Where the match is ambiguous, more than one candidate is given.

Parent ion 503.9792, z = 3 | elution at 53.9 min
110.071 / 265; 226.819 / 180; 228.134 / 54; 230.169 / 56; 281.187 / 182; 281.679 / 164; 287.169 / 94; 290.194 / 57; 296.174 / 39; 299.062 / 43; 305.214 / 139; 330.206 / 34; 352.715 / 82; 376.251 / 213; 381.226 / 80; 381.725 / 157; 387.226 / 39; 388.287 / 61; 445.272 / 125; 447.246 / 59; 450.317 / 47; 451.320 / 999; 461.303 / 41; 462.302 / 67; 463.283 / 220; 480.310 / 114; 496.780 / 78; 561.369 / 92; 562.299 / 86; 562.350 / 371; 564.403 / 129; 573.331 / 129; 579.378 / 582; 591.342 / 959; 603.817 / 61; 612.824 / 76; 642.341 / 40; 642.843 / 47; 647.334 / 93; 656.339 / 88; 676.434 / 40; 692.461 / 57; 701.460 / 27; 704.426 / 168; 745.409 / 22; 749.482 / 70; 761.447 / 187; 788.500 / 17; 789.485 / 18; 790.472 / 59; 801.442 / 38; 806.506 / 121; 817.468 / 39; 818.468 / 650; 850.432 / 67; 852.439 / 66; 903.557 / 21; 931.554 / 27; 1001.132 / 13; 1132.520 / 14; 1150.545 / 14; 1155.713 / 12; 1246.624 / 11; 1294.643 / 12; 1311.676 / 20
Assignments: 451.320 y1 | 591.342 b3 | 818.468 b6 | 579.378 y2 | 562.350 y2-NH3 | 463.283 b2 | 376.251 b1 | 761.447 b5 | 704.426 b4 | 281.679 y2-NH3++ | 305.214 intact tag | 573.331 b3-H2O | 445.272 b2-H2O | 806.506 y5 | 561.369 y2-H2O | 749.482 y4 | 790.472 a6 | 692.461 y3 | 290.194 y2++ | 228.134 internal-LGG | 676.434 a4 | 801.442 b6-NH3 | 931.554 b7 | 903.557 a7 | 789.485 y5-NH3
Matches:
1. (tmtpro)-ASQLGGLQK(tmtpro) | 0.99
Calculated monoisotopic mass: 1508.9172 Da
Explained intensity: 68%
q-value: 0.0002
Protein: Fused isobutyryl-CoA mutase (icmF, Q6MLZ8)
Residues the ladder does not order: none

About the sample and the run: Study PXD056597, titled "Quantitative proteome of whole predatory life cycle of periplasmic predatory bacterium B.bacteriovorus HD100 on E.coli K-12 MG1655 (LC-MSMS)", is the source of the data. The sample is from Bdellovibrio bacteriovorus HD100. Conditions of this sample: strain: HD100 and K-12 MG1655; material: cell pellet; genotype: wild type; medium: Ca/HEPES buffer. Proteins were proteolysed with trypsin. The instrument in this experiment was Orbitrap Fusion Lumos.